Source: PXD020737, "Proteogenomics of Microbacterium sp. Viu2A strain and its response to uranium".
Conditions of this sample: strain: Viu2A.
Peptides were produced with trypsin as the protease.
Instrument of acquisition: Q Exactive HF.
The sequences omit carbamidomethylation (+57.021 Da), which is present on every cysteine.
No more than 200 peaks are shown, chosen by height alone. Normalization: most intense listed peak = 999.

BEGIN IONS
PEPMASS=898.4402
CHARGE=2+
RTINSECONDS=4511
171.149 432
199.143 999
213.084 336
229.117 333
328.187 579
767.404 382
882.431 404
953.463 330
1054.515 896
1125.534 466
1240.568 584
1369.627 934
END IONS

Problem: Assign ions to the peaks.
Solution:
a2: 171.15
b2: 199.14
VE internal: 229.12
b3: 328.19
y7: 767.40
y8: 882.43
y9: 953.46
y10: 1054.52
y11: 1125.53
y12: 1240.57
y13: 1369.63

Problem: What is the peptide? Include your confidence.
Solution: VVEVEDATADYVASATR (confident, 99%)

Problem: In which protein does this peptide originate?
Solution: Dihydroorotate dehydrogenase (quinone) (pyrD, A0AAD3X5C2, Microbacterium maritypicum), residues 151 to 167 (not unique: other genes encoding it, 1).

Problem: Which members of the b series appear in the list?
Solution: b2 and b3.